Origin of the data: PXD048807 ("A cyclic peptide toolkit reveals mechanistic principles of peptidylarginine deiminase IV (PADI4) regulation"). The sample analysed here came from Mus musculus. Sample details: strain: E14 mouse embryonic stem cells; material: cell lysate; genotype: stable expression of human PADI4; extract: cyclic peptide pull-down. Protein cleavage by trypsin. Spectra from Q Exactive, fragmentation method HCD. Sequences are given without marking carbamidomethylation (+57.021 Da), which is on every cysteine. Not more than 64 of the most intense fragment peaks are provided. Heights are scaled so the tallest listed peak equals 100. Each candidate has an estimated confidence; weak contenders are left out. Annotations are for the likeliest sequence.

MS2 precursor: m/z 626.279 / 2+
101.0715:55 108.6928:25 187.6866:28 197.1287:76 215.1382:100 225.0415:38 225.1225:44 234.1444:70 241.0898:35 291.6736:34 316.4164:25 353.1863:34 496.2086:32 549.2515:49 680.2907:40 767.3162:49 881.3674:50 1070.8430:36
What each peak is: 215.1382 -> a2 | 234.1444 -> y2 | 101.0715 -> Q immonium | 881.3674 -> y8 | 549.2515 -> y5 | 767.3162 -> y7 | 225.1225 -> b2-H2O | 680.2907 -> y6 | 353.1863 -> b3-H2O | 496.2086 -> y9-H2O++
Top candidate: ELQNSMAEDSK
Conf.: confident
PTMs: none
Formula: C49H82N14O22S
Matched intensity: 64%
Bonds covered: 5 of 10
Protein match: Structural maintenance of chromosomes protein 2 (Smc2, Q8CG48)
Residues: 333-343
Protein's organism: Mus musculus
Observed mass: 1250.543 Da
Order taken from the database: E1-Q3, A7-D9, S10-K11